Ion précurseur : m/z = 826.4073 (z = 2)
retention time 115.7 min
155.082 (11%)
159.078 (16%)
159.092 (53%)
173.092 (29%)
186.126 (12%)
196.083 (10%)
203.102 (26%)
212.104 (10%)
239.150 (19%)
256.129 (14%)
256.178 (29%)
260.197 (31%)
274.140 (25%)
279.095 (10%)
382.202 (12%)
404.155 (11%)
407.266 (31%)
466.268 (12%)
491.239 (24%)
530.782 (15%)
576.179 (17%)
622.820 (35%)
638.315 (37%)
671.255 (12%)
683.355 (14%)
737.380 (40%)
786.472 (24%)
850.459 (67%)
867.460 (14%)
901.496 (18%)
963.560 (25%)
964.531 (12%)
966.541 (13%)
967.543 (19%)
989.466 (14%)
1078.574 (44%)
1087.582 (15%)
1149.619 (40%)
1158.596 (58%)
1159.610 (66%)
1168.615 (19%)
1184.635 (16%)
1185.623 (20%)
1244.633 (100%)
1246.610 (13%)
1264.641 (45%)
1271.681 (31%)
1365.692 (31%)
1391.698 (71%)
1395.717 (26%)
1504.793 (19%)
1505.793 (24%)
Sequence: ASQTDADIIVFC[+57.0215]GVR
ID confidence: 0.99
Formula: C70H114N20O24S | Monoisotopic mass: 1650.8036 Da | Precursor mass error: -2.1 ppm | Protein match: Quinolinate synthase (nadA, O67730)
Matched peaks: 491.239 (y4), 638.315 (y5), 737.380 (y6), 850.459 (y7), 963.560 (y8), 1078.574 (y9), 1149.619 (y10), 1264.641 (y11), 1365.692 (y12), 683.355 (y12 2+), 159.078 (b2), 530.782 (y9-H2O 2+), 1246.610 (y11-H2O), 671.255 (b7-H2O)
Apparently also in the isolation window: VRPGVEQTVYDFIK/2 at m/z 825.95, with 256.178 (b2), 260.197 (y2), 407.266 (y3), 966.541 (b9), 1244.633 (b11), 1391.698 (b12), 1395.717 (y12), 1504.793 (b13)

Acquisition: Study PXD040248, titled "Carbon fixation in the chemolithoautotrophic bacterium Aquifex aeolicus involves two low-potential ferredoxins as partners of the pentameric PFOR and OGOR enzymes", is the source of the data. Sample: Aquifex aeolicus. Sample conditions: strain: VF5; material: cells; medium: SME mineral medium with H2/CO2 and thiosulfate; time: late exponential phase; extract: soluble fraction. The peptides result from digestion with trypsin. How were the spectra acquired? On Q Exactive, using HCD.